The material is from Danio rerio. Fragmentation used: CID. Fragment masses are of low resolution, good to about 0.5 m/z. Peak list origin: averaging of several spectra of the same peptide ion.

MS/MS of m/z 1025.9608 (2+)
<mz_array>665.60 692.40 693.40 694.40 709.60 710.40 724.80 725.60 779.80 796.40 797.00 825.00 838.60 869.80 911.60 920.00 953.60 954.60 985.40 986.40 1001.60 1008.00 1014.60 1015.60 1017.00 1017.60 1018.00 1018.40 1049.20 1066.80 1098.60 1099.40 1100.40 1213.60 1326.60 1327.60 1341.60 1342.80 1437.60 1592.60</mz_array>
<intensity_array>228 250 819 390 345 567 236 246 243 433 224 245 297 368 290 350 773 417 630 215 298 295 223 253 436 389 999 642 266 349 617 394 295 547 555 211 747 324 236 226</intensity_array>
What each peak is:
692.40  y6-H2O
710.40  y6
725.60  b6
796.40  y13²⁺
838.60  b7
953.60  b8
954.60  b8 13C
985.40  y8
986.40  y8 13C
1017.00  precursor-H2O²⁺
1066.80  b9
1098.60  y9
1099.40  y9 13C
1213.60  y10
1326.60  y11
1327.60  y11 13C
1341.60  b11
1437.60  y12-NH3
Best match: NVVFHQLDIC(+57.02)DQGSC(+57.02)MK [99%]
Explained intensity: 50% | Backbone bonds with an ion: 6 of 16